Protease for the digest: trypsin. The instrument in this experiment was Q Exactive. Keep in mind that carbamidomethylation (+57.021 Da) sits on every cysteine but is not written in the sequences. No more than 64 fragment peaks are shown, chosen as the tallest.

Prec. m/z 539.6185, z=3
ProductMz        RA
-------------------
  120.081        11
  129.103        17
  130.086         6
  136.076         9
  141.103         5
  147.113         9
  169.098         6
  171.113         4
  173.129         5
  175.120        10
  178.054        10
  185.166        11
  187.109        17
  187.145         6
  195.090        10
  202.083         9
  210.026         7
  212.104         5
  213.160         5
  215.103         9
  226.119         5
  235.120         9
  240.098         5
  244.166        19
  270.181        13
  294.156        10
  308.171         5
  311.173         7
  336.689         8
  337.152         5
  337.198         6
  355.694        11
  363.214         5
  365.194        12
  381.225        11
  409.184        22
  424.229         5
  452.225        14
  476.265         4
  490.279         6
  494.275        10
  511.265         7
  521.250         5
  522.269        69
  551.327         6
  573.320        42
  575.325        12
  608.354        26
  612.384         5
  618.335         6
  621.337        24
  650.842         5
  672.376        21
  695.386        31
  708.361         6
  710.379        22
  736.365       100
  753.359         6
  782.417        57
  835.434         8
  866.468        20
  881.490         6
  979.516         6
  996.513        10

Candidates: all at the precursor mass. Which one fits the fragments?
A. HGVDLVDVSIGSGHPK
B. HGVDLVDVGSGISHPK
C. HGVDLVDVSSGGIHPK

Choice C, HGVDLVDVSSGGIHPK. A count of matched b and y ions gives 15 for A, 14 for B and 17 for C.

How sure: high
Identified fragments:
736.365	b7
522.269	b5
782.417	y8
695.386	y7
608.354	y6
621.337	b6
409.184	b4
244.166	y2
187.109	int VS
129.103	y1-H2O
365.194	int GGIH
185.166	int LV-CO
381.225	y3
294.156	b3
195.090	b2
494.275	a5
996.513	y10
235.120	int HP
202.083	int SGG
215.103	int VD
147.113	y1
835.434	b8
311.173	b6++
169.098	int VS-H2O
881.490	y9
551.327	y5
130.086	y1-NH3
213.160	int LV
308.171	int GIH
363.214	y3-H2O
171.113	int GI